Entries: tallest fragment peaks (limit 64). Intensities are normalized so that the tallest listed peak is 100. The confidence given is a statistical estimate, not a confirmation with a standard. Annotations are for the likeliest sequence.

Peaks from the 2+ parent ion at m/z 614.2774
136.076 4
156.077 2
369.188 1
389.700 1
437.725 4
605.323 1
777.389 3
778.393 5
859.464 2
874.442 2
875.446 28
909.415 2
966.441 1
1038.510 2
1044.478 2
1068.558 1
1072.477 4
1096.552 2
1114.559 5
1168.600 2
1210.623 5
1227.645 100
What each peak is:
| m/z | ion |
|---|---|
| 156.08 | y1 |
| 909.42 | b7 |
| 1072.48 | b8 |
| 1044.48 | a8 |
| 136.08 | imm Y |
ID: RVMEETYYH
Confidence: 0.90
Mods: none; Precursor error: +1.0 ppm; Backbone bonds with an ion: 2 of 8; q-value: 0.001; Protein: Protein adenylyltransferase FICD (FICD, Q9BVA6); Residues: 217-225; Organism: Homo sapiens; Precursor neutral mass: 1226.540 Da

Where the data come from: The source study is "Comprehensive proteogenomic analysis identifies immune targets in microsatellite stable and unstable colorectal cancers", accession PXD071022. Taxonomy: Homo sapiens. Frozen tumour tissue was homogenised and lysed in CHAPS. MHC I complexes were immunoprecipitated with W6/32, eluted with acid and peptides desalted on C18 stage tips. Runs used a nanoLC Aurora 25 cm C18 column with a 106 min gradient on an Orbitrap Ascend in DDA mode. Sample details: material: primary tumor tissue (colon); clinical group: gastrointestinal stromal tumor; extract: HLA class I peptides (W6/32 immunoprecipitation). Digestion protocol: none (no protease). Recorded on Orbitrap Ascend.